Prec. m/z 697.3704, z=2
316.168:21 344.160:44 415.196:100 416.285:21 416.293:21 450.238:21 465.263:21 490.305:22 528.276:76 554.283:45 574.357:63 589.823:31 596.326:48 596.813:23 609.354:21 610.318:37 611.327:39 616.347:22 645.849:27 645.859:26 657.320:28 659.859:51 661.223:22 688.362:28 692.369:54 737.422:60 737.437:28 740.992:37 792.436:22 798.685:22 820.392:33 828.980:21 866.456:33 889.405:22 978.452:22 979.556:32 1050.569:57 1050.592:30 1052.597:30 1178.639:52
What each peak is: 416.285 -> y4, 574.357 -> y6 +GT, 737.422 -> y7 +Y, 866.456 -> y8 +E, 979.556 -> y9 +L, 1050.592 -> y10 +A, 1178.639 -> y11 +Q, 589.823 -> y11++, 344.160 -> b3 +SQQ, 415.196 -> b4 +A, 528.276 -> b5 +L, 657.320 -> b6 +E, 820.392 -> b7 +Y, 978.452 -> b9 +GT, 610.318 -> b11++ +KL, 659.859 -> b12++ +V, 316.168 -> a3, 688.362 -> precursor-H2O++, 450.238 -> internal YGTK
Proposed peptides:
  SQQALEYGTKLVG - 0.99
Mods: none | Precursor error: +1.0 ppm | Intensity explained: 56% | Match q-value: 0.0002 | Order taken from the database: S1-Q2, G8-T9, K10-L11

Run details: Sample from Mus musculus. Enzyme: none (no digestion step). The data come from timsTOF HT.